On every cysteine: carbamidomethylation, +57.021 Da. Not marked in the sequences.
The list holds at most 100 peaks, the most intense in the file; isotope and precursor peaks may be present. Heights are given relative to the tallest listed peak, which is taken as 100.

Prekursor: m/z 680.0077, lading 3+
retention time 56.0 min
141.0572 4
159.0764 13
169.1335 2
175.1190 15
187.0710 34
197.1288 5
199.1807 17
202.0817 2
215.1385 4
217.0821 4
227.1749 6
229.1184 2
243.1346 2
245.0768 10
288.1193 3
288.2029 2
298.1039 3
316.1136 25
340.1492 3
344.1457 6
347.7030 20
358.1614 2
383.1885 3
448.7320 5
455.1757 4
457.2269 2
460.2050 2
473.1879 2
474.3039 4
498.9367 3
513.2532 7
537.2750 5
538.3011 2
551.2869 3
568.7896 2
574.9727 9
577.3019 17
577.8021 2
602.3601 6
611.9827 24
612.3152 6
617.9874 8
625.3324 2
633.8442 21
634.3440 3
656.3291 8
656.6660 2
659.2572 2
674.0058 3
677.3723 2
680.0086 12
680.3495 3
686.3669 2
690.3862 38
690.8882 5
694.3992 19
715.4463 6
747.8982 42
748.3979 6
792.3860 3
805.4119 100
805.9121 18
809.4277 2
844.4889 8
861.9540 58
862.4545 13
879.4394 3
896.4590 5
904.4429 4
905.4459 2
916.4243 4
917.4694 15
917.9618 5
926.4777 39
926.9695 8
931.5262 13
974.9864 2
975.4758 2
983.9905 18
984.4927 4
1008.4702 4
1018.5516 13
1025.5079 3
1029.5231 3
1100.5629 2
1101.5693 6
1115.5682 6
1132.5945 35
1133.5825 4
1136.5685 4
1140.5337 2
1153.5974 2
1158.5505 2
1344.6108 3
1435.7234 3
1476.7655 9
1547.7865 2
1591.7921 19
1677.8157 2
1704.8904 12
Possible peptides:
  ADELDDLLKESDYTVRR	confident
Modifications: none; Precursor error: -0.1 ppm; Matched intensity: 72%; Cleavages seen: 13 of 16; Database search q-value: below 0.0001; From protein: Vacuolar protein sorting-associated protein 1 (SMACR_04485, A0A8S8ZX08); Position in protein: 668-684; Organism: Sordaria macrospora; Precursor neutral mass: 2037.001 Da; Residues whose order the peaks leave open: Y13-R16
Interpreted peaks: 805.4119 = y13++, 861.9540 = y14++, 747.8982 = y12++, 926.4777 = y15++, 690.3862 = y11++, 187.0710 = b2, 316.1136 = b3, 633.8442 = y10++, 347.7030 = y5++, 694.3992 = y5, 805.9121 = y13++ M+1, 983.9905 = y16++, 577.3019 = y9++, 917.4694 = y15-H2O++, 175.1190 = y1, 159.0764 = a2, 862.4545 = y14++ M+1, 1704.8904 = y14-H2O, 680.0086 = precursor+++, 245.0768 = int(DE), 574.9727 = y14+++, 656.3291 = y16+++, 617.9874 = y15+++, 513.2532 = y8++, 344.1457 = int(LDD), 748.3979 = y12++ M+1, 448.7320 = y7++, 896.4590 = y7, 690.8882 = y11++ M+1, 215.1385 = int(EL-CO), 217.0821 = int(ES), 1136.5685 = y9-NH3, 984.4927 = y16++ M+1, 1008.4702 = y8-NH3, 634.3440 = y10++ M+1, 879.4394 = y7-NH3, 680.3495 = precursor+++ M+1, 340.1492 = int(DEL-H2O), 674.0058 = precursor-H2O+++, 288.1193 = a3, 1344.6108 = b12, 298.1039 = b3-H2O, 1025.5079 = y8, 577.8021 = y9++ M+1, 473.1879 = int(DELD), 243.1346 = int(EL), 677.3723 = y5-NH3, 974.9864 = y16-H2O++, 568.7896 = y9-NH3++, 457.2269 = int(LDDL), 229.1184 = int(LD), 460.2050 = int(KESD), 975.4758 = y16-NH3++, 656.6660 = y16+++ M+1, 625.3324 = y10-NH3++, 659.2572 = b6, 358.1614 = int(DEL), 1153.5974 = y9, 809.4277 = y6
Probably co-isolated: LINSSEIQSVLR (2+), giving 227.1749 = b2, 288.2029 = y2, 474.3039 = y4, 602.3601 = y5, 715.4463 = y6, 844.4889 = y7, 931.5262 = y8, 1018.5516 = y9, 1132.5945 = y10

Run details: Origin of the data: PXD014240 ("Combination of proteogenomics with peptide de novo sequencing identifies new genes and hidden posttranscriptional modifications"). The sample derives from Sordaria macrospora. The sample: strain: R19027 (wild type); genotype: wild type; genome: PRJNA391581; material: mycelium; time: 7 days; medium: BMM liquid medium; method: trypsin digestion, pH 8. The digest was prepared with trypsin.